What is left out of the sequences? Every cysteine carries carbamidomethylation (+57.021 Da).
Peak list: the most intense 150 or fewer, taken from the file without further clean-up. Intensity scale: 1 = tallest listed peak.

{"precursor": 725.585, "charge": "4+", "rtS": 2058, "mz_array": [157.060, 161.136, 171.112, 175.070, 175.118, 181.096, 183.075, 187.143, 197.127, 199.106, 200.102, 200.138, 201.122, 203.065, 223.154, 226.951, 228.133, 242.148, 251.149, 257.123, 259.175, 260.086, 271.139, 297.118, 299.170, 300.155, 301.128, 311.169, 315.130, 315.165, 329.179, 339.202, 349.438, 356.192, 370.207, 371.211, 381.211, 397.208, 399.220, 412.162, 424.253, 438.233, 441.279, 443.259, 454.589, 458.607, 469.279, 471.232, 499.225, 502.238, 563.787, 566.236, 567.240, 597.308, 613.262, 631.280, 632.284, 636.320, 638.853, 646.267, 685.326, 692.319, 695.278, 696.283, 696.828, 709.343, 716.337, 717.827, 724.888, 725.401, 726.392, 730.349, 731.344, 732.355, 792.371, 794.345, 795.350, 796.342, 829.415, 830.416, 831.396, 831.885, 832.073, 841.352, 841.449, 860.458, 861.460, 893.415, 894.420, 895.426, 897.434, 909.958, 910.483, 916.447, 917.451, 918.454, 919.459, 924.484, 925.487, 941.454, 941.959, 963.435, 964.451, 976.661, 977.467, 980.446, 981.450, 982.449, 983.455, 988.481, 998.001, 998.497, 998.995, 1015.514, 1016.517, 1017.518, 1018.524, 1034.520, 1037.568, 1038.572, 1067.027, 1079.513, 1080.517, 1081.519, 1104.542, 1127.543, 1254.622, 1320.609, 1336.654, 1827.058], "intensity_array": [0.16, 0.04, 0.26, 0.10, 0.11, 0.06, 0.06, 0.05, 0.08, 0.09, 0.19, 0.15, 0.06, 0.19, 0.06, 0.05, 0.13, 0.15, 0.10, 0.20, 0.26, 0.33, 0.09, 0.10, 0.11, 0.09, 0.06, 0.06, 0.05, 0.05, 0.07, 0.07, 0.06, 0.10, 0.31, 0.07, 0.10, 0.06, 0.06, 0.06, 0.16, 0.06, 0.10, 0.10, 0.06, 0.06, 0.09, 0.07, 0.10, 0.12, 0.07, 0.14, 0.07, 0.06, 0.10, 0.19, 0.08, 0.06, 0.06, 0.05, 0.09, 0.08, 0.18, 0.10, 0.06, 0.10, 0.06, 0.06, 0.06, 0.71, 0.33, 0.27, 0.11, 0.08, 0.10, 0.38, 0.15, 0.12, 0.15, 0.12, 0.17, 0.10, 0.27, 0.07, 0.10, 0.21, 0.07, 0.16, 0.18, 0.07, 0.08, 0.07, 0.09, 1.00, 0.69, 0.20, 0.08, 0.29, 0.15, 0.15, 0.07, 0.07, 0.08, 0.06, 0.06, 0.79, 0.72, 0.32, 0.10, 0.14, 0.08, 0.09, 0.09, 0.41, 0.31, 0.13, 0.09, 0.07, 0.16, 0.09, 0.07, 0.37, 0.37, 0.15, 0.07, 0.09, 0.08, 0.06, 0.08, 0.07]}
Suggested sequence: SDGM[+15.9949]PTYHLANIVDDHLM[+31.9898]ETSHVIR
How sure: very weak
Alternatives: none found
Neutral mass: 2898.311 Da
Annotation:
| m/z | ion |
|---|---|
| 175.070 | a2 |
| 175.118 | y1 |
| 203.065 | b2 |
| 260.086 | b3 |
| 685.326 | y11^2 |
| 792.371 | y13^2 |
| 841.449 | y7 |
| 941.454 | y16^2 |
| 941.959 | y16^2 M+1 |
| 998.001 | y17^2 |
| 998.497 | y17^2 M+1 |
| 998.995 | y17^2 M+2 |
| 1254.622 | y10 |

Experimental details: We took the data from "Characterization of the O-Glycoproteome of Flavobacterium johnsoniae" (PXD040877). The biological material was derived from Flavobacterium johnsoniae UW101. Sample conditions: strain: UW101; material: soluble fraction; extract: SDS-PAGE gel bands, trypsin digest. Protein cleavage by trypsin. Recorded on Orbitrap Fusion Lumos.